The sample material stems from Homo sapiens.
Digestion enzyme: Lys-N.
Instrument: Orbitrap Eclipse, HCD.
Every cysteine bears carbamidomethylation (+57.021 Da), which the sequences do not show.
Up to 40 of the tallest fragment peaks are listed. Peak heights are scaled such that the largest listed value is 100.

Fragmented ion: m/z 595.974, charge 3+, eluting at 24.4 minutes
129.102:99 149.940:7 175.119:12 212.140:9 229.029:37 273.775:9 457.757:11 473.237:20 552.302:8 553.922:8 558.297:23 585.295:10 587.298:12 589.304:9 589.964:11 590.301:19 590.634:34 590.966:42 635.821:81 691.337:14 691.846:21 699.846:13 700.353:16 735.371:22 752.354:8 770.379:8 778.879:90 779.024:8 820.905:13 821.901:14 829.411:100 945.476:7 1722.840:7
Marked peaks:
y15++ 829.41
y14++ 778.88
y11++ 635.82
precursor-NH3+++ 2nd isotope 590.97
precursor-NH3+++ isotope 590.63
y13++ 735.37
y8++ 473.24
precursor-NH3+++ 590.30
y12++ isotope 700.35
y12-NH3++ 691.34
y12++ 699.85
y15-NH3++ 820.91
y10++ 587.30
y1 175.12
precursor-H2O+++ 589.96
b2-H2O 212.14
y4 589.30
y14-NH3++ 770.38
y8 945.48
Matches:
1. KTSAQPVEGAVEERER, almost certain
Modified residues: none; Chemical formula: C73H124N24O28; Calculated monoisotopic mass: 1784.9017 Da; Matched intensity: 66%; Backbone bonds with an ion: 9 of 15; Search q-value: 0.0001; Protein: Regulating synaptic membrane exocytosis protein 1 (RIMS1, Q86UR5); Residues the ladder does not order: V7-E8, G9-E12, E13-E15